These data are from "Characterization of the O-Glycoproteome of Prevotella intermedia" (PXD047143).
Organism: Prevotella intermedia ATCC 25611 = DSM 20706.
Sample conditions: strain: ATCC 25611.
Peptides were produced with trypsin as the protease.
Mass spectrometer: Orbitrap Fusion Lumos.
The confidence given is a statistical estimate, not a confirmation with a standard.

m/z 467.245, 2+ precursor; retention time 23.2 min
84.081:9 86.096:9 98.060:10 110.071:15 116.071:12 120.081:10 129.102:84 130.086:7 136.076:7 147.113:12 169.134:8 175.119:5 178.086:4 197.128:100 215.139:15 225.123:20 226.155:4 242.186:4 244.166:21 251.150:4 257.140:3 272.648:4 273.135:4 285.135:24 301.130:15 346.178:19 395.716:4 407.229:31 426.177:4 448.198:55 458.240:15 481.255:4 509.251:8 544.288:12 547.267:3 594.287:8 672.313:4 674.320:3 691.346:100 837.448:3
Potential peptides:
1. [Acetyl]-TVFHYPK | high
Mods: acetylation on the N-terminus | Chemical formula: C46H64N10O11 | Monoisotopic mass: 932.4756 Da | Matched intensity: 61% | Backbone bonds with an ion: 6 of 6 | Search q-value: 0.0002 | Observed mass: 932.475 Da
Interpreted peaks: 84.081 is imm(K-NH3) | 110.071 is imm(H) | 116.071 is a1 | 120.081 is imm(F) | 129.102 is y1-H2O | 130.086 is y1-NH3 | 136.076 is imm(Y) | 147.113 is y1 | 215.139 is a2 | 225.123 is b2-H2O | 226.155 is y2-H2O | 244.166 is y2 | 257.140 is FH-CO internal | 272.648 is y4^2+ | 273.135 is HY-CO internal | 285.135 is FH internal | 301.130 is HY internal | 346.178 is y5^2+ | 395.716 is y6^2+ | 407.229 is y3 | 448.198 is FHY internal | 458.240 is precursor-H2O^2+ | 509.251 is b4-H2O | 544.288 is y4 | 547.267 is VFHY internal | 672.313 is b5-H2O